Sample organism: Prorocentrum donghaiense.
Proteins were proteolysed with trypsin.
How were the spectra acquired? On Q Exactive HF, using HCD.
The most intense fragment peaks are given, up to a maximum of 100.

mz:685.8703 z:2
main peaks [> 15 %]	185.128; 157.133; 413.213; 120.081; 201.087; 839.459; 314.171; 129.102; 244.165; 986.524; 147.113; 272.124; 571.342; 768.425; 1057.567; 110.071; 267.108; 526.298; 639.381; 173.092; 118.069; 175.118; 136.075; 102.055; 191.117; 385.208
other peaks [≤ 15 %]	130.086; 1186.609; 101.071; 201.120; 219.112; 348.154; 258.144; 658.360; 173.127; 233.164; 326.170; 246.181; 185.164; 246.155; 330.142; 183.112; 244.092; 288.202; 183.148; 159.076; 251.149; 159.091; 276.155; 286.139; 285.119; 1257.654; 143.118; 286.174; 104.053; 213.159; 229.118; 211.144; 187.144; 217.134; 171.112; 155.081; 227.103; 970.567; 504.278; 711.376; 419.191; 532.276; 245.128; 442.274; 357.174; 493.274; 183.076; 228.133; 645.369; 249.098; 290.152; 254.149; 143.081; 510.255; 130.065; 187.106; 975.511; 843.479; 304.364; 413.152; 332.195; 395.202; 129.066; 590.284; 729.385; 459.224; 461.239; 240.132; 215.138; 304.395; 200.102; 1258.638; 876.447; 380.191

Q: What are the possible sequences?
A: LAEAFAELIHEK (99%)

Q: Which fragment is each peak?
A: imm(E) = 102.055; imm(H) = 110.071; imm(F) = 120.081; y1-H2O = 129.102; y1-NH3 = 130.086; y1 = 147.113; a2 = 157.133; int. AE-CO = 173.092; int. AE-H2O = 183.076; b2 = 185.128; int. AF-CO = 191.117; int. AE = 201.087; int. AF = 219.112; int. HE-H2O = 249.098; int. IH = 251.149; y2-H2O = 258.144; int. HE = 267.108; int. AEA = 272.124; y2 = 276.155; a3 = 286.174; int. AFA = 290.152; b3 = 314.171; int. EAF-H2O = 330.142; int. EAF = 348.154; int. IHE = 380.191; b4 = 385.208; y3-H2O = 395.202; y3 = 413.213; int. AEAF = 419.191; int. FAEL = 461.239; int. ELIH = 493.274; a5 = 504.278; y4 = 526.298; b5 = 532.276; y5 = 639.381; y6 = 768.425; y7 = 839.459; y8 = 986.524; y9 = 1057.567; y10 = 1186.609; y11 = 1257.654

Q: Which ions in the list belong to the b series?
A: b2, b3, b4 and b5.

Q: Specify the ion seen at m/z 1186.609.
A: You are looking at y10 at m/z 1186.609, which corresponds to the last 10 residues (EAFAELIHEK), charge 1+.

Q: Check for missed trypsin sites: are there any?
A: Missed cleavages: none.